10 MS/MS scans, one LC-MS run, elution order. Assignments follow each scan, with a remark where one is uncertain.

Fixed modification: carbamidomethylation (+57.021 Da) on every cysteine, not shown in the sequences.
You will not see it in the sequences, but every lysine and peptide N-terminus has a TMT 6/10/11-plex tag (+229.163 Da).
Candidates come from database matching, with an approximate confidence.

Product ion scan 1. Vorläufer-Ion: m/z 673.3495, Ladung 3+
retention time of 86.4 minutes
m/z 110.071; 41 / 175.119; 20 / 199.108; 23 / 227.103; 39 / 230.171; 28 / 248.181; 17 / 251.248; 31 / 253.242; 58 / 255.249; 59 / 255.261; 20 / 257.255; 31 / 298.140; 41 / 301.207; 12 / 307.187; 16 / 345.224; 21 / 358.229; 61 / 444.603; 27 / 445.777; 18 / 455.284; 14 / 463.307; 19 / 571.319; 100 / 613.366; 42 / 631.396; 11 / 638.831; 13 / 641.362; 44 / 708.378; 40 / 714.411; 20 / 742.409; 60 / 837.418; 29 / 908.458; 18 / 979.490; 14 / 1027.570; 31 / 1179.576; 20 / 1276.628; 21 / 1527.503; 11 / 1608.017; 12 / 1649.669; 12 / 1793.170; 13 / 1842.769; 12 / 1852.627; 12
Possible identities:
1) AGPWTPEAAAEHPEAVR: 99%
Monoisotopic mass: 2017.0220 Da
Matched intensity: 62%
Bond coverage: 13 of 16
Peak annotations:
110.071: Imm-H
175.119: y_1
199.108: int. TP
227.103: int. PE
230.171: whole tag
298.140: int. PEA
301.207: b_1
345.224: y_3
358.229: b_2
455.284: b_3
571.319: y_5
613.366: a_4
641.362: b_4
708.378: y_6
714.411: a_5
742.409: b_5
837.418: y_7
908.458: y_8
979.490: y_9
1179.576: y_11
1276.628: y_12

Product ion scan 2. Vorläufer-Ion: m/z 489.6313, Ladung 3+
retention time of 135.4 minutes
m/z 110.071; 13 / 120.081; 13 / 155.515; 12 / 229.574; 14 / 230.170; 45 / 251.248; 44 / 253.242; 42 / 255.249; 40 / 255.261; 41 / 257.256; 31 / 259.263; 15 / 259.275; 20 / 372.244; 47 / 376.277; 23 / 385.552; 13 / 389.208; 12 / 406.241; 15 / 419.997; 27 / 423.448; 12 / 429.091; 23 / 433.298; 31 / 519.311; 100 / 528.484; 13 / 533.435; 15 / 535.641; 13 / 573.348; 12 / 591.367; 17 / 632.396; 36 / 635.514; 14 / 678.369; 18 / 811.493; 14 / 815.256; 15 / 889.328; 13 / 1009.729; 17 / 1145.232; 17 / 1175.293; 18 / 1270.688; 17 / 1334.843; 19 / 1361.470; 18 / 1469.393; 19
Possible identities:
1) AAFLPFSAGK: 65%
2) AAFIPFSAGK: 30%
The I/L forms fit the peaks equally well.
Peak annotations (best match):
120.081: Imm-F
230.170: whole tag
372.244: b_2
376.277: y_1
433.298: y_2
519.311: b_3
573.348: y_4-H2O
591.367: y_4
632.396: b_4

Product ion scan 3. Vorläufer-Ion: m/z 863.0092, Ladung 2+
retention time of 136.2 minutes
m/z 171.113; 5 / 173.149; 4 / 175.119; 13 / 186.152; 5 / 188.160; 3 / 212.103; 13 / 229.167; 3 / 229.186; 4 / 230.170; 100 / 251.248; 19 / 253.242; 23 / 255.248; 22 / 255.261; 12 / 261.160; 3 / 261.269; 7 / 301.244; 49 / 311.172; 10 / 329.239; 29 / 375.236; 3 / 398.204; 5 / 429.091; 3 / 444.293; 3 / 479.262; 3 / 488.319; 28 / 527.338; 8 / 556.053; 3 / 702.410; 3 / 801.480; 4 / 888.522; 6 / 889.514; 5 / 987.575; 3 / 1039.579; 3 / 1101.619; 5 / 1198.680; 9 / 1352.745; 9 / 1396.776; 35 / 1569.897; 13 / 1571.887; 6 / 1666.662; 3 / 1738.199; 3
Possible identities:
1) VPTPNVSVVDLTVR: 99%
Monoisotopic mass: 1724.0035 Da
Matched intensity: 64%
Bond coverage: 10 of 13
Peak annotations:
175.119: y_1
230.170: whole tag
301.244: a_1
311.172: int. PNV
329.239: b_1
375.236: y_3
398.204: int. PNVS
488.319: y_4
527.338: b_3
702.410: y_6
801.480: y_7
888.522: y_8
987.575: y_9
1101.619: y_10
1198.680: y_11
1396.776: y_13

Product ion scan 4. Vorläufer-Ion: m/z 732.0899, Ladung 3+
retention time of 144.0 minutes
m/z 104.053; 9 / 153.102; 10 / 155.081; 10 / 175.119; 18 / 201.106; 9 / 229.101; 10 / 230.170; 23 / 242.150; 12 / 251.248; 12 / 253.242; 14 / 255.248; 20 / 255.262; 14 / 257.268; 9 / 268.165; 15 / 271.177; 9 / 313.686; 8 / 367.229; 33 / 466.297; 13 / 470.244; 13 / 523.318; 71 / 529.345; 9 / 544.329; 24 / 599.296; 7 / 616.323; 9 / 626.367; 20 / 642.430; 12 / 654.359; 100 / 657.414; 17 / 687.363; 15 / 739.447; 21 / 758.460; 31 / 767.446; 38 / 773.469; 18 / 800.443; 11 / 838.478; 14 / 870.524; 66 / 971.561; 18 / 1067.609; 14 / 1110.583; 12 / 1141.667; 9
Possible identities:
1) HVGMIAGGTGITPMLQLIR: 90%
Monoisotopic mass: 2193.2329 Da
Matched intensity: 70%
Bond coverage: 14 of 18
Peak annotations:
104.053: Imm-M
175.119: y_1
201.106: int. PM-CO
229.101: int. PM
230.170: whole tag
242.150: int. LQ
271.177: y_2-NH3
367.229: b_1
466.297: b_2
470.244: int. PMLQ
523.318: b_3
529.345: y_4
626.367: a_4
642.430: y_5
654.359: b_4
739.447: a_5
767.446: b_5
773.469: y_6
838.478: b_6
870.524: y_7
971.561: y_8
1110.583: b_10
1141.667: y_10

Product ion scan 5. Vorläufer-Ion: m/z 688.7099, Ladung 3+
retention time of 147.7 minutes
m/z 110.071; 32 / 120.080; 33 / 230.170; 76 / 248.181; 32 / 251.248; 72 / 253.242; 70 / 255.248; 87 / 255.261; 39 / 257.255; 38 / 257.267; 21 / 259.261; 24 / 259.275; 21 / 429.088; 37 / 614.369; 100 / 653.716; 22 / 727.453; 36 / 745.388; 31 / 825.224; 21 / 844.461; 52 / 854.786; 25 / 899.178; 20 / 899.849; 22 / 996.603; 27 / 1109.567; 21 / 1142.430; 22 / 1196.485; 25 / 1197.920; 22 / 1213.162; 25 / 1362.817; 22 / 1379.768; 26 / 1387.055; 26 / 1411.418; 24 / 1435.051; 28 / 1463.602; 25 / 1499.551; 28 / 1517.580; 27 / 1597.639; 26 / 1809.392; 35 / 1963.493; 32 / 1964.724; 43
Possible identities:
1) IVGDLAQFM(+15.99)VQNNLTR: 90%
Monoisotopic mass: 2063.1037 Da
Matched intensity: 23%
Bond coverage: 4 of 15
Peak annotations:
120.080: Imm-F
230.170: whole tag
614.369: b_4
727.453: b_5
745.388: y_6
844.461: y_7

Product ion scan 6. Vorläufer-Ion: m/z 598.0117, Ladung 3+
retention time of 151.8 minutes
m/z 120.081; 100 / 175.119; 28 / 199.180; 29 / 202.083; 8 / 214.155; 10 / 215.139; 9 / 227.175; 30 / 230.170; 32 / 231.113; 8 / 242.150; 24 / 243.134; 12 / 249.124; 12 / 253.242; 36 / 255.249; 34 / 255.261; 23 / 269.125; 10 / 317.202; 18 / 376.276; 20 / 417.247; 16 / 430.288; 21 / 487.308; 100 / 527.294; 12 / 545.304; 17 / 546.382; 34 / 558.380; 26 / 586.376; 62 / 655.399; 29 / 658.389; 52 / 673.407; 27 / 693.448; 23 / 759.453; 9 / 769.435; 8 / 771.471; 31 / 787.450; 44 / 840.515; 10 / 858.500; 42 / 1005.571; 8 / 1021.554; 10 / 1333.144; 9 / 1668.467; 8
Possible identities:
1) SIGVSNFSILQLER: 99%
Monoisotopic mass: 1791.0093 Da
Matched intensity: 78%
Bond coverage: 12 of 13
Peak annotations:
120.081: Imm-F
175.119: y_1
199.180: int. IL-CO
202.083: int. SN
214.155: int. LQ-CO
215.139: int. LE-CO
227.175: int. IL
230.170: whole tag
242.150: int. LQ
243.134: int. LE
317.202: b_1
417.247: y_3
430.288: b_2
487.308: b_3
527.294: y_4-H2O
545.304: y_4
558.380: a_4
586.376: b_4
655.399: b_5-H2O
658.389: y_5
673.407: b_5
759.453: a_6
769.435: b_6-H2O
771.471: y_6
787.450: b_6
858.500: y_7
1005.571: y_8
1021.554: b_8

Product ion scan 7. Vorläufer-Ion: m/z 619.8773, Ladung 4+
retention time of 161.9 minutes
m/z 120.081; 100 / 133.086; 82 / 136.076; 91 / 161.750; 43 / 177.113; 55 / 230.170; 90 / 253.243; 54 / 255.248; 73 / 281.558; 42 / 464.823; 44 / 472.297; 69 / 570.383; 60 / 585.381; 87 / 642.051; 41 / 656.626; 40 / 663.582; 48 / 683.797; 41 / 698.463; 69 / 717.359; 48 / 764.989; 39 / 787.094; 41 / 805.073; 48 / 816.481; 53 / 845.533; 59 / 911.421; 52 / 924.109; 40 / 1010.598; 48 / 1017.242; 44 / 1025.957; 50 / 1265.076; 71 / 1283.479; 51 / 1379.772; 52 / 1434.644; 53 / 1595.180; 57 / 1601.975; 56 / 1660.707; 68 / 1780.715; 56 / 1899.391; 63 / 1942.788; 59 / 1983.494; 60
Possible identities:
1) IEIIFPAEYPFKPPK: 90%
Monoisotopic mass: 2475.4750 Da
Matched intensity: 30%
Bond coverage: 5 of 14
Peak annotations:
120.081: Imm-F
136.076: Imm-Y
230.170: whole tag
472.297: b_2
570.383: y_3
585.381: b_3
698.463: b_4
816.481: y_10++
845.533: b_5

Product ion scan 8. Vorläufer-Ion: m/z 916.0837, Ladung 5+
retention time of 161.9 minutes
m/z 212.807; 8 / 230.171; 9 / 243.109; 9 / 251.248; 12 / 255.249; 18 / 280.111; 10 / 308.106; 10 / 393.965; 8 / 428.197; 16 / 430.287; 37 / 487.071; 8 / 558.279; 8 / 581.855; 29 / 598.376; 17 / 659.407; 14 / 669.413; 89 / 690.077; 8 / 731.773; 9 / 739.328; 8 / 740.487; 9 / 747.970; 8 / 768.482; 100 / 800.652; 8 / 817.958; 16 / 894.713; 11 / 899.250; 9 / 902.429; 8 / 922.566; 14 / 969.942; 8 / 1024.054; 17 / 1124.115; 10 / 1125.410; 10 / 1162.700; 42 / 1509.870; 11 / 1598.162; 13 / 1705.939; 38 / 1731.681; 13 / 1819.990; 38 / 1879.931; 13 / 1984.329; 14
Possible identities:
1) TVPAAVPGICFLSGGQSEEEASLNLNAMNQVPLHRPWK: 90%
Monoisotopic mass: 4575.3772 Da
Matched intensity: 71%
Bond coverage: 12 of 37
Peak annotations:
230.171: whole tag
243.109: int. NQ
280.111: int. CF-CO
308.106: int. CF
428.197: int. PGIC
430.287: b_2
581.855: y_7++
598.376: b_4
659.407: y_3
669.413: b_5
740.487: a_6
768.482: b_6
817.958: y_11++
922.566: b_8
1024.054: y_15++
1124.115: y_17++
1162.700: y_7
1705.939: y_12
1819.990: y_13

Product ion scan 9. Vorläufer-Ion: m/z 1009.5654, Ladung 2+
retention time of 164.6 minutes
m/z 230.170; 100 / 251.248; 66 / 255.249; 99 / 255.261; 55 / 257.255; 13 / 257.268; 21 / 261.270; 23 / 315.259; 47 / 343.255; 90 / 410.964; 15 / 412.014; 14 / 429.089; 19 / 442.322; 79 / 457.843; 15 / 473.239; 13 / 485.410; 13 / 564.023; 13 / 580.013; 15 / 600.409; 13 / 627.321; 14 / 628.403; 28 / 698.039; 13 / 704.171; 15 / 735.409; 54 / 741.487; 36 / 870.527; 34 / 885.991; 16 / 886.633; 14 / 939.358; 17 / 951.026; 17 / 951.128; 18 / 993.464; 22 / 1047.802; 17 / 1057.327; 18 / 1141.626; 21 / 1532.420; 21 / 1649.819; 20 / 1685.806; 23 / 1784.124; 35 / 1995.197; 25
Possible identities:
1) LVWLETPTNPMMK: 99%
Monoisotopic mass: 2017.1146 Da
Matched intensity: 40%
Bond coverage: 6 of 12
Peak annotations:
230.170: whole tag
315.259: a_1
343.255: b_1
442.322: b_2
600.409: a_3
628.403: b_3
735.409: y_4
741.487: b_4
870.527: b_5

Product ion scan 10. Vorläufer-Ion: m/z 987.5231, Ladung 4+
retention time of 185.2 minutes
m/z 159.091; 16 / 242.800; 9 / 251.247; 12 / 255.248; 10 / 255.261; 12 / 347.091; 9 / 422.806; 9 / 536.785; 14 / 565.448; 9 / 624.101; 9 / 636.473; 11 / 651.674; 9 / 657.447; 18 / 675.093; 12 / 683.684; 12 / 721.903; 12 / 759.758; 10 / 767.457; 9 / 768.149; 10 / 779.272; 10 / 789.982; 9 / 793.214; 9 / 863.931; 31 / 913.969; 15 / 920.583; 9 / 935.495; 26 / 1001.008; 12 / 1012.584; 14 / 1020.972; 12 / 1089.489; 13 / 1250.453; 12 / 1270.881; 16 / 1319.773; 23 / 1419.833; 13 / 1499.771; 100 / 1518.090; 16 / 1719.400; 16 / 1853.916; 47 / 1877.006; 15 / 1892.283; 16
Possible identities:
1) SFATDAIHIGQEPEQWTSMAVVPPISLSTTFK: 60%
Peak annotations:
159.091: Imm-W
536.785: b_8++
935.495: b_7
1012.584: y_7
1319.773: y_10
1499.771: b_12
1853.916: b_15

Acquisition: The sample material stems from Cyprinodon variegatus. Recorded for this sample: run type: fraction series; material: liver; sex: male; TMT mix: 5 ethinyl estradiol 100 ng/L pools and 5 solvent control (DMSO) pools; time: 7 days exposure. Protease for the digest: trypsin. MS instrument: LTQ Orbitrap Elite.